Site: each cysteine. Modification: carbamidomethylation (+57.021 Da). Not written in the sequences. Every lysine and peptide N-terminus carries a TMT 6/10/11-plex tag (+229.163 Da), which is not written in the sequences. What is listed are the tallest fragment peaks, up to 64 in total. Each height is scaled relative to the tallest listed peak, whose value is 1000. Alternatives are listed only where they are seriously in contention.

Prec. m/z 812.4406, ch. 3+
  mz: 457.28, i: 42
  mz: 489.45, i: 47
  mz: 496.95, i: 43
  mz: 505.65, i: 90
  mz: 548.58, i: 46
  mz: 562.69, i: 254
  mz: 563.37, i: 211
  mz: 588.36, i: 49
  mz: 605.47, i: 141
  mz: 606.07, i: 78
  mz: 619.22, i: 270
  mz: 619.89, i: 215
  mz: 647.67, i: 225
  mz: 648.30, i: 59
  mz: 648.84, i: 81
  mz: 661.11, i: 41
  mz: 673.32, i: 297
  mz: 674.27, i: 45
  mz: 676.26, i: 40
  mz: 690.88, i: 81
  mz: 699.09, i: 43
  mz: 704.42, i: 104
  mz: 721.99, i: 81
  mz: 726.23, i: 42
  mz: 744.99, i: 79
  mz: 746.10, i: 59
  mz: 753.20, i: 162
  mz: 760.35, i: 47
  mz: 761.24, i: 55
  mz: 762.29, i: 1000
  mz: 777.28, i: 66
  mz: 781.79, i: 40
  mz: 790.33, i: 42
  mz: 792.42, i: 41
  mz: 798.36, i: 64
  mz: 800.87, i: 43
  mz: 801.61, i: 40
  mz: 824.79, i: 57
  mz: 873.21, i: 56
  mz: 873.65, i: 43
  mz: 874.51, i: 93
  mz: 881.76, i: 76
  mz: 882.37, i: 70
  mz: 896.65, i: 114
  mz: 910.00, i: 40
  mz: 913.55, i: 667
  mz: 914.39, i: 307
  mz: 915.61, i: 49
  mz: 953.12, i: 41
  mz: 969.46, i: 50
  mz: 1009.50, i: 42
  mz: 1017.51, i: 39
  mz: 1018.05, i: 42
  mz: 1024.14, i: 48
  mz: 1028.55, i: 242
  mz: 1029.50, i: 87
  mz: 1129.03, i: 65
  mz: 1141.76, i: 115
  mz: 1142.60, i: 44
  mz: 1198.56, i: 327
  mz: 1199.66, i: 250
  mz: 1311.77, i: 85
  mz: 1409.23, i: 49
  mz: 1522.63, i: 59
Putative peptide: SAVAN(+0.98)AEHNLGLDPSTLIINR
Conf.: 90%
Elemental formula: C102[13C]4H176N29[15N]O35; Calculated mass: 2434.3019 Da; Mass error: -0.8 ppm; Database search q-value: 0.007; Source protein: Large ribosomal subunit protein uL22c (rpl22, B1X503); Position in protein: 60-80; Observed mass: 2434.300 Da; Residues whose order the peaks leave open: S1-N5, A6-H8, P14-I18, I19-R21
Identified fragments: {"y8++": 457.28, "b8++": 505.65, "b10++": 619.22, "b11++ or y12-H2O++": 647.67, "b5+": 673.32, "b5+ isotope": 674.27, "b12++ or y13-H2O++": 704.42, "b13-H2O++ or b13-NH3++": 753.20, "b13++": 762.29, "y8+": 913.55, "y8+ isotope": 914.39, "b18++": 1017.51, "y9+": 1028.55, "y9+ isotope": 1029.50, "y10+": 1141.76, "y10+ isotope": 1142.60, "y11+": 1198.56, "y11+ isotope": 1199.66, "y12+": 1311.77, "b13+": 1522.63}

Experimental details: The sample under study is from Paulinella chromatophora. Sample conditions: material: cells; channels: 10 differential centrifugation fractions plus whole cell lysate. Proteolysis was carried out with trypsin. MS instrument: Orbitrap Fusion Lumos | fragmentation: CID. Expect fragment mass errors of up to 0.5 m/z.